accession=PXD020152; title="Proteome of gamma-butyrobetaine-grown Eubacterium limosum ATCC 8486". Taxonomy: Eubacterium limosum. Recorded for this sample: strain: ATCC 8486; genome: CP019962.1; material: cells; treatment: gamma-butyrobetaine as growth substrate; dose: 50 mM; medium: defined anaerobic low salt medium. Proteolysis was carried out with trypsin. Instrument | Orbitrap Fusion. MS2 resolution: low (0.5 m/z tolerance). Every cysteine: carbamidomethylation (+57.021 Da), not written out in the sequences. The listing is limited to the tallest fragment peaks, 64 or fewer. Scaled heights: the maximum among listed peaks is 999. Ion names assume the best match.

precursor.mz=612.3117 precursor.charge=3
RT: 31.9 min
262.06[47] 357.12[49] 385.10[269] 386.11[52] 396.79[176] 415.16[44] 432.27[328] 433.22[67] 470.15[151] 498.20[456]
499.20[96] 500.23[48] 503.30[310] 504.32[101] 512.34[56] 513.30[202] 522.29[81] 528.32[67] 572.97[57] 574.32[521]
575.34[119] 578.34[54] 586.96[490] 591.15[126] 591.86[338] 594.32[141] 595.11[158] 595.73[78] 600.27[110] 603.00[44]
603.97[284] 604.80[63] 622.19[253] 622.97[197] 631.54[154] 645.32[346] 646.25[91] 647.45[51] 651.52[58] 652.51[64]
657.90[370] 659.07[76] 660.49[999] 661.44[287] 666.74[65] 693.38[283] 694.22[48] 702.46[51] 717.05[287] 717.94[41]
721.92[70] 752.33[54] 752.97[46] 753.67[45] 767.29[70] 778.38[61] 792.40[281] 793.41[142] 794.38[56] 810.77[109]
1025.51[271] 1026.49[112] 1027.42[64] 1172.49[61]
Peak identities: 262.06 -> y2+, 432.27 -> y4+, 503.30 -> y5+, 574.32 -> y6+, 645.32 -> y7+, 792.40 -> y8+, 396.79 -> y8++, 603.97 -> y11++, 660.49 -> y12++, 717.05 -> y13++, 752.33 -> y14++, 522.29 -> b9++, 631.54 -> b11++, 666.74 -> b12++, 702.46 -> b13++, 357.12 -> y3-H2O+, 385.10 -> b4-H2O+, 498.20 -> b5-H2O+, 1025.51 -> b9-H2O+, 513.30 -> b9-H2O++, 586.96 -> b10-H2O++, 657.90 -> b12-H2O++, 693.38 -> b13-H2O++, 721.92 -> b14-H2O++, 778.38 -> b15-H2O++, 386.11 -> b4-H2O+ iso1, 433.22 -> y4+ iso1, 499.20 -> b5-H2O+ iso1, 504.32 -> y5+ iso1, 575.34 -> y6+ iso1, 646.25 -> y7+ iso1, 793.41 -> y8+ iso1, 1026.49 -> b9-H2O+ iso1
Ranked matches:
1) ESDAILREEFAAAGLDK (99%)
Modifications: none
Explained intensity: 70%
Neutral mass: 1833.913 Da
Stretches of unproven order: E1-D3, R7-E9, G14-L15, D16-K17